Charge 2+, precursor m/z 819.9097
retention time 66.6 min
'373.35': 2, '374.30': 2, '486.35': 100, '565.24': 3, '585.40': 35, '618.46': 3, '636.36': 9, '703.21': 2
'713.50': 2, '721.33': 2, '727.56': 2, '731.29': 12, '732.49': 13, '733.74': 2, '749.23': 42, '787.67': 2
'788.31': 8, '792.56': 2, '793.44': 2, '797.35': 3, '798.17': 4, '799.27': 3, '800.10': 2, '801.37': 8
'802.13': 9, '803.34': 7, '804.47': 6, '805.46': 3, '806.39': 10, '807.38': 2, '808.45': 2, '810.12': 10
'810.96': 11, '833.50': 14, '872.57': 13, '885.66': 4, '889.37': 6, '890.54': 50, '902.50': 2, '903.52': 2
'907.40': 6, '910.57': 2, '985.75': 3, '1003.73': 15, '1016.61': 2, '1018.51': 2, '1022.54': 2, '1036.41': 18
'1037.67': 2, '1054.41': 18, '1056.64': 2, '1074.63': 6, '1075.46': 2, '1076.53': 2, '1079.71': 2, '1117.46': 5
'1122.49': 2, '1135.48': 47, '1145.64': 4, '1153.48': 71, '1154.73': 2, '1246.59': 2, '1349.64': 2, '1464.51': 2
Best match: GFDSSAAIGTFVPVDR 0.99
Modified residues: none
Elemental formula: C73H111N19O24
Precursor error: -0.1 ppm
Explained intensity: 74%
Backbone bonds with an ion: 8 of 15
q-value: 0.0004
Assignments: 486.35 is y4 | 585.40 is y5 | 732.49 is y6 | 833.50 is y7 | 890.54 is y8 | 1003.73 is y9 | 1074.63 is y10 | 1145.64 is y11 | 565.24 is b6 | 636.36 is b7 | 749.23 is b8 | 806.39 is b9 | 907.40 is b10 | 1054.41 is b11 | 1153.48 is b12 | 872.57 is y8-H2O | 1056.64 is y10-H2O | 731.29 is b8-H2O | 788.31 is b9-H2O | 889.37 is b10-H2O | 1036.41 is b11-H2O | 810.96 is prec-H2O++ | 807.38 is b9 13C | 1075.46 is y10 13C

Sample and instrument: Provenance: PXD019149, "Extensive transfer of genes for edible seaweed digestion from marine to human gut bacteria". Sample source (organism): Bacteroides thetaiotaomicron. Sample conditions: strain: 3731. Enzymatic digestion was performed using trypsin. The mass spectrometer used was LTQ Orbitrap Classic, with CID as the fragmentation method. Low-resolution MS/MS; allow 0.5 m/z on fragment masses.